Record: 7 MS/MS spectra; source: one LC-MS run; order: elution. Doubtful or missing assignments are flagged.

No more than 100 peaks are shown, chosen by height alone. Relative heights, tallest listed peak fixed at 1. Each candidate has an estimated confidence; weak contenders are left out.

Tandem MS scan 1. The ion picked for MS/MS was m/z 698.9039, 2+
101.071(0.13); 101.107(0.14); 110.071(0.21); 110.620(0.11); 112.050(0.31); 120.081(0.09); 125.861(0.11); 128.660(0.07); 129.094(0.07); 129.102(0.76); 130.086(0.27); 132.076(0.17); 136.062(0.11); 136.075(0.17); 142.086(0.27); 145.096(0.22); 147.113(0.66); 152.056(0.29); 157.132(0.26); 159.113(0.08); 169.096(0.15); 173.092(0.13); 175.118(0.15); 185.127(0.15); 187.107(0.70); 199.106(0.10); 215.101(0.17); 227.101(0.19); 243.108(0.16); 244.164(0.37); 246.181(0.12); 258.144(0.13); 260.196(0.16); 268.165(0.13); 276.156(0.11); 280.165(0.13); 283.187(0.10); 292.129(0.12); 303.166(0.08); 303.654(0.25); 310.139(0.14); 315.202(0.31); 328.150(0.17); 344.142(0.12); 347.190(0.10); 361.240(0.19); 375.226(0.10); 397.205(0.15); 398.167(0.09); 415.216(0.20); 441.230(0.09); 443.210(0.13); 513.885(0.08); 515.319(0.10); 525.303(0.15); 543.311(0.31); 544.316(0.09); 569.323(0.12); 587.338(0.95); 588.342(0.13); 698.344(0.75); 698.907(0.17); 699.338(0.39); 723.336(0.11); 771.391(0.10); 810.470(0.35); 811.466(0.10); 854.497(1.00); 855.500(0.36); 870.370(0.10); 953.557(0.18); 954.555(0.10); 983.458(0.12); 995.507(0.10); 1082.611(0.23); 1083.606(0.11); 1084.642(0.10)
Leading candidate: K(+58.01)KEVPAVPETLK (prob. 0.65) or KK(+58.01)EVPAVPETLK (prob. 0.10)
Same sequence; the site is what is uncertain.
Measured neutral mass: 1395.793 Da
Ions assigned (best match):
854.497 y8
587.338 y5
129.102 y1-H2O
147.113 y1
855.500 y8 M+1
810.470 b7
315.202 b2
543.311 b4
130.086 y1-NH3
1082.611 y10
361.240 y3
953.557 y9
698.907 prec++
328.150 int PET
260.196 y2
397.205 int EVPA
525.303 b4-H2O
310.139 int PET-H2O
101.107 Imm-K
588.342 y5 M+1
268.165 int VPA
569.323 y5-H2O
1083.606 y10 M+1
515.319 a4
811.466 b7 M+1
954.555 y9 M+1
544.316 b4 M+1
441.230 int PETL
159.113 a1

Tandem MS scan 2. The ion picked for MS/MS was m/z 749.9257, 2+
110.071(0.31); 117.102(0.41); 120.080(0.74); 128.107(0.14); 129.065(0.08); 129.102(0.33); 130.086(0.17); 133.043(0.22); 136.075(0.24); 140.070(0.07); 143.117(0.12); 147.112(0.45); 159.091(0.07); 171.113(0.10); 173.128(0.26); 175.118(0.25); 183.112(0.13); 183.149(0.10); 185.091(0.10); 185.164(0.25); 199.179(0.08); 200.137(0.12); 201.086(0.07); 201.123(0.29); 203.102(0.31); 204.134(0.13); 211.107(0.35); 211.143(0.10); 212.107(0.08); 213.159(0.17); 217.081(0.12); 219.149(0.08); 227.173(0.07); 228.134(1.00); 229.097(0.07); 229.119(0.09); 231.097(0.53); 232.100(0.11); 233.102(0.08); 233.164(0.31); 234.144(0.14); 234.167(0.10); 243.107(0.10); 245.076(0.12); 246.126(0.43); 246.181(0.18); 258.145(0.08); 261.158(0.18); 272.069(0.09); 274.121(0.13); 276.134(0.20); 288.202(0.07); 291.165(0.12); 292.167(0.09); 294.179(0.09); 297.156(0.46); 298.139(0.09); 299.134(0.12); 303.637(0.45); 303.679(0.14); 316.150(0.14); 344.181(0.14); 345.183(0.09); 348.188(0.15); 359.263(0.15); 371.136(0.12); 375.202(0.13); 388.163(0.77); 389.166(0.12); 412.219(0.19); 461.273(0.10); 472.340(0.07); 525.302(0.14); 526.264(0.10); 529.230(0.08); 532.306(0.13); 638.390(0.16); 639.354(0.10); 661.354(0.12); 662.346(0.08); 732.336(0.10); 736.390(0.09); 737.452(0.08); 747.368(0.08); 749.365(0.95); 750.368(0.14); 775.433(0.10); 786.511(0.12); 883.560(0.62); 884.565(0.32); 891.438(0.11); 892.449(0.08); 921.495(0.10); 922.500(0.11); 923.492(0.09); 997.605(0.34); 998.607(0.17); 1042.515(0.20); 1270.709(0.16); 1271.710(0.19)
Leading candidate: VQC(+57.02)INPSNLLLVK via the M+1 peak (prob. 0.99)
Mods: carbamidomethylation on C3
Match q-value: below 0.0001
Organism: Homo sapiens
Measured neutral mass: 1497.837 Da (M+1 peak)
Residues whose order the peaks leave open: V1-Q2, S7-L10
Ions assigned:
228.134 b2
388.163 b3
883.560 y8
147.112 y1
211.107 b2-NH3
997.605 y9
129.102 y1-H2O
884.565 y8 M+1
133.043 Imm-C(cam)
1271.710 y11 M+1
412.219 int INPS
246.181 y2
130.086 y1-NH3
998.607 y9 M+1
1270.709 y11
638.390 int PSNLLL
359.263 y3
525.302 int PSNLL
389.166 b3 M+1
200.137 a2
786.511 y7
371.136 b3-NH3
299.134 int NPS

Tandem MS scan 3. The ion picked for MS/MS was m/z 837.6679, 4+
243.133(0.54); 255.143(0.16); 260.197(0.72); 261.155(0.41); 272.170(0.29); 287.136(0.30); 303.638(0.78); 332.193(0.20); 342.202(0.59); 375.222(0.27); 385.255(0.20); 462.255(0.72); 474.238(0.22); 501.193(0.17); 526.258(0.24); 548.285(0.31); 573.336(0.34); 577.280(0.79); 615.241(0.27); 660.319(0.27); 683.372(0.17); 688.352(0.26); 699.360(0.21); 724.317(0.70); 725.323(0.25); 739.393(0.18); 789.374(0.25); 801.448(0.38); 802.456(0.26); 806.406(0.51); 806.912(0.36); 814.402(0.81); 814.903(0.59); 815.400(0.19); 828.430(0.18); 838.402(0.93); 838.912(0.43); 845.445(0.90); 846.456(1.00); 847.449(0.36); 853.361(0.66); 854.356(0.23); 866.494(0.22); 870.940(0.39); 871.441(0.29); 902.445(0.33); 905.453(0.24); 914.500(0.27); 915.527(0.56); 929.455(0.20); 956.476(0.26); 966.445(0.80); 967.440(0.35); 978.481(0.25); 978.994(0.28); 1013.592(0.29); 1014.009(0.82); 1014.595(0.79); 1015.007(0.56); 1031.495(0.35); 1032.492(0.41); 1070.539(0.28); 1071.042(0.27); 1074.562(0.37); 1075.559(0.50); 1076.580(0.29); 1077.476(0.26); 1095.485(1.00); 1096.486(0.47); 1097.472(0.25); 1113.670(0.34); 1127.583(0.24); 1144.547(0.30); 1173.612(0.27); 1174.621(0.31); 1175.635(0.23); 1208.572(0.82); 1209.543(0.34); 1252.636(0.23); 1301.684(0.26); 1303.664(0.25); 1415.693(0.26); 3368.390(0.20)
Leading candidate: IVKPNGEKPDEFESGISQALLELEM(+15.99)N(+0.98)SDLK (prob. 0.90)
Mods: oxidation on M25 and deamidation on N26
Mass error: -1.9 ppm
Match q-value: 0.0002
Organism: Homo sapiens
Measured neutral mass: 3346.642 Da
Residues whose order the peaks leave open: I1-G15, S17-Q18, L29-K30
Ions assigned:
1095.485 y9
1208.572 y10
1014.009 b19++
814.402 b15++
966.445 y8
577.280 y5
462.255 y4
260.197 y2
724.317 y6
853.361 y7
814.903 b15++ M+1
1096.486 y9 M+1
870.940 b16++
967.440 y8 M+1
902.445 y8-CH4SO
287.136 int SQA
871.441 b16++ M+1
1070.539 b20++
660.319 y6-CH4SO
375.222 y3
1071.042 b20++ M+1
1077.476 y9-H2O
725.323 y6 M+1
978.481 b18++
905.453 b17-H2O++
526.258 int PNGEK
815.400 b15++ M+2

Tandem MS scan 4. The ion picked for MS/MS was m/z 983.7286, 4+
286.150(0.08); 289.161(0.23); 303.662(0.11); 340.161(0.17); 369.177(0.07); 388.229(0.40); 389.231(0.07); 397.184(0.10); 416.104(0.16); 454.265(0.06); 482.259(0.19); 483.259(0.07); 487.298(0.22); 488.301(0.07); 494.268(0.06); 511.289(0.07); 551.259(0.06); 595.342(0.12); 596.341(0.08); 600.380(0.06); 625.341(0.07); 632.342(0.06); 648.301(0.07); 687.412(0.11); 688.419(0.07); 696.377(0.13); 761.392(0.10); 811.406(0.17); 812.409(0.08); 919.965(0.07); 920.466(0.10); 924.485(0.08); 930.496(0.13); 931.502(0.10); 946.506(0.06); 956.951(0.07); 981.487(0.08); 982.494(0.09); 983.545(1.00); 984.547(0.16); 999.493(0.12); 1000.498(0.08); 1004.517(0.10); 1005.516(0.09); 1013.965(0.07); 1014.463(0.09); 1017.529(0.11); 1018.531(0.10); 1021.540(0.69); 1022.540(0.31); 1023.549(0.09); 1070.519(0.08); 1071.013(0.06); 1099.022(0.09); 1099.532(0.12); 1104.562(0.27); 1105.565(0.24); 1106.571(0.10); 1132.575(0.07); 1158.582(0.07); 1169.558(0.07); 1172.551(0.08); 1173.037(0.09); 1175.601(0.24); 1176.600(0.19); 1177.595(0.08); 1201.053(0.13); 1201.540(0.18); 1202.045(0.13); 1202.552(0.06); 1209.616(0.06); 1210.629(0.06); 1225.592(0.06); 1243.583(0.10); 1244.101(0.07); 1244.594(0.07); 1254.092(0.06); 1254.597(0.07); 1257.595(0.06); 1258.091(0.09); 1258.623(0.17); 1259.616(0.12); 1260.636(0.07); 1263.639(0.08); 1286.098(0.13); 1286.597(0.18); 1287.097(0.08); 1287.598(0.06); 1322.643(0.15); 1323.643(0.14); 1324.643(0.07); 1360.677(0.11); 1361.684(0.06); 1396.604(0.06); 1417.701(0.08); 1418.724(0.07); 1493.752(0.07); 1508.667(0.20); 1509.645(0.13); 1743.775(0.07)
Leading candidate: VETSEHFRIDGPVISESTPIAETIM(+15.99)ASSNESLVVNR via the M+1 peak (prob. 0.90)
Mods: oxidation on M25
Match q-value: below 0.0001
Organism: Homo sapiens
Measured neutral mass: 3930.885 Da (M+1 peak)
Residues whose order the peaks leave open: V1-I24, N29-E30, N35-R36
Ions assigned:
388.229 y3
1104.562 y10
1105.565 y10 M+1
1175.601 y11
289.161 y2
487.298 y4
1176.600 y11 M+1
1322.643 y12
1323.643 y12 M+1
930.496 y8
687.412 y6
1017.529 y9
1018.531 y9 M+1
1106.571 y10 M+2
931.502 y8 M+1
1177.595 y11 M+2
1417.701 y13-H2O
1324.643 y12 M+2
1158.582 y11-NH3
389.231 y3 M+1
688.419 y6 M+1
488.301 y4 M+1
369.177 int DGPV
600.380 y5

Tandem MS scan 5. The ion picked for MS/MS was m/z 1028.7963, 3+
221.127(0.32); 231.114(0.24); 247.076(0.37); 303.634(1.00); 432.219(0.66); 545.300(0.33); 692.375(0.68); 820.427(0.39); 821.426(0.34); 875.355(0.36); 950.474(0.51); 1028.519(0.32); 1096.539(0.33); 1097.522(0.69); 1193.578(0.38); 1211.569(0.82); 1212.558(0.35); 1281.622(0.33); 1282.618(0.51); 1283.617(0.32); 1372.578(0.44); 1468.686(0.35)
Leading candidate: FTLDC(+57.02)THPVEDGIMDAAN(+0.98)FEQFLQER (prob. 0.85)
Mods: carbamidomethylation on C5 and deamidation on N18
Mass error: +1.0 ppm
Organism: Homo sapiens
Measured neutral mass: 3083.367 Da
Residues whose order the peaks leave open: F1-H7, P8-G12, I13-M14, D15-A16, F19-E20, Q24-R26
Ions assigned:
1211.569 y9
692.375 y5
432.219 y3
1282.618 y10
1372.578 b12
820.427 y6
1193.578 y9-H2O
247.076 int MD
875.355 b7
1468.686 y12
821.426 y6 M+1
1096.539 y8
545.300 y4
1283.617 y10 M+1
221.127 a2
231.114 b2-H2O

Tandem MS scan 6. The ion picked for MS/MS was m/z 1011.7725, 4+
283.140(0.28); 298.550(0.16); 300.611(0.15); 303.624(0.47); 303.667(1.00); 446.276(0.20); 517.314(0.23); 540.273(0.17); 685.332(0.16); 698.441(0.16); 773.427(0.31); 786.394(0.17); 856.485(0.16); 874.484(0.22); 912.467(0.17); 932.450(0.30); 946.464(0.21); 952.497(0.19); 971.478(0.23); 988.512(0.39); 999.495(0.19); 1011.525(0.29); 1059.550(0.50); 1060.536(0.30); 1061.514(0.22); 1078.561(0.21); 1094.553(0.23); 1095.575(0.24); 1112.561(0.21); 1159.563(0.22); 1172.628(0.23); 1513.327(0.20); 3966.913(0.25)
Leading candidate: IDAWAQLNSIPGQFTGSTGVQVLTQEQLANTGAQAWIK via the M+2 peak (prob. 0.85)
Mods: none
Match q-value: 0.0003
Organism: Homo sapiens
Measured neutral mass: 4043.061 Da (M+2 peak)
Residues whose order the peaks leave open: I1-Q6, L7-N8, P11-Q27, G32-Q34, W36-K38
Ions assigned:
1059.550 y10
988.512 y9
773.427 y7
283.140 int PGQ
517.314 y4
1094.553 b10-H2O
971.478 y9-NH3
1172.628 y11
874.484 y8
1112.561 b10
446.276 y3
999.495 b9
912.467 b8
685.332 b6

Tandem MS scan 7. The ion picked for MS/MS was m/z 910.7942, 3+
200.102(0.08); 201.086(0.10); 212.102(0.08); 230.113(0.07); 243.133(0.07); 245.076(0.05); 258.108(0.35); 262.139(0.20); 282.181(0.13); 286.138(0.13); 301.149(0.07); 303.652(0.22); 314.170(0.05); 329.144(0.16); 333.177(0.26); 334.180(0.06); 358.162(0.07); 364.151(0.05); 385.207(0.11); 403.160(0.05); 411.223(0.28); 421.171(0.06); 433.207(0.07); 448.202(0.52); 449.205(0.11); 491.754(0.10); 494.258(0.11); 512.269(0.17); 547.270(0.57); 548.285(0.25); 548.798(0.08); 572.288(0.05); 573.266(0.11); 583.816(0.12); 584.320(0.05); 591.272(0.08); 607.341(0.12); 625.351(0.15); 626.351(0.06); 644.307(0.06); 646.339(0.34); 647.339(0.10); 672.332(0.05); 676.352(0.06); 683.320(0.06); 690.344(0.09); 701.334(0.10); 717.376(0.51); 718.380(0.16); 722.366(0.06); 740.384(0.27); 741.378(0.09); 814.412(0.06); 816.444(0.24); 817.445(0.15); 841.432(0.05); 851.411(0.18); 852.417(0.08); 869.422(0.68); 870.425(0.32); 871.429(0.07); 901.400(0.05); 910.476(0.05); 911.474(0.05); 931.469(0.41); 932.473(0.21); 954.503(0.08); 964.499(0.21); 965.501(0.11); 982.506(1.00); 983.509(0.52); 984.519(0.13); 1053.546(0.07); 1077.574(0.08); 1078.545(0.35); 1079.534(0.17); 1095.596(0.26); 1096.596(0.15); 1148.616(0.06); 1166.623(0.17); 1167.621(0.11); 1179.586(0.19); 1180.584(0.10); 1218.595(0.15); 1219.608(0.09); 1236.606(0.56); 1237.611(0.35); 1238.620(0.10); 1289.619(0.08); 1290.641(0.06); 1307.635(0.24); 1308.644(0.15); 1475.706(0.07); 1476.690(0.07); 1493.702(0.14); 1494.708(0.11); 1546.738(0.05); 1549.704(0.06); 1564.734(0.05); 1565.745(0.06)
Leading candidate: PALETLDELLAAGEAGTFDVAVVDADK (prob. 0.99)
Mods: none
Mass error: -1.4 ppm
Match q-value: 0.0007
Organism: Homo sapiens
Measured neutral mass: 2729.361 Da
Residues whose order the peaks leave open: P1-L3, G13-E14, D26-K27
Ions assigned:
982.506 b9
869.422 b8
547.270 y5
1236.606 y12
448.202 y4
983.509 b9 M+1
717.376 y7
931.469 y9
1078.545 y10
258.108 int AGE
1237.611 y12 M+1
646.339 y6
870.425 b8 M+1
411.223 b4
740.384 b7
1095.596 b10
333.177 y3
1307.635 y13
816.444 y8
964.499 b9-H2O
932.473 y9 M+1
262.139 y2
1179.586 y11
851.411 b8-H2O
1166.623 b11
512.269 b5
718.380 y7 M+1
329.144 int AAGE
1218.595 y12-H2O
625.351 b6
817.445 y8 M+1
1096.596 b10 M+1
1308.644 y13 M+1
1493.702 y15
286.138 int DVA
984.519 b9 M+2
282.181 b3
607.341 b6-H2O
449.205 y4 M+1
1167.621 b11 M+1
385.207 int DVAV
965.501 b9-H2O M+1
1494.708 y15 M+1
494.258 b5-H2O
1180.584 y11 M+1
1238.620 y12 M+2
647.339 y6 M+1
201.086 int EA
1219.608 y12-H2O M+1
212.102 int AGT-H2O
200.102 int AAG
1077.574 b10-H2O
852.417 b8-H2O M+1
433.207 int FDVA
1475.706 y15-H2O
230.113 int AGT
243.133 int LE
358.162 int LDE
1476.690 y15-NH3
871.429 b8 M+2
722.366 b7-H2O
626.351 b6 M+1
421.171 int GTFD
1565.745 y16 M+1
1148.616 b11-H2O
334.180 y3 M+1
1564.734 y16
314.170 int ALE
364.151 int TFD
1546.738 y16-H2O
841.432 a8
245.076 int DE

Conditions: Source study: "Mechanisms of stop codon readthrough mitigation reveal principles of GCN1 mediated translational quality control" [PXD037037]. Organisms in this study: Caenorhabditis elegans and Homo sapiens. Cleaved with trypsin. How were the spectra acquired? On Q Exactive HF, using HCD.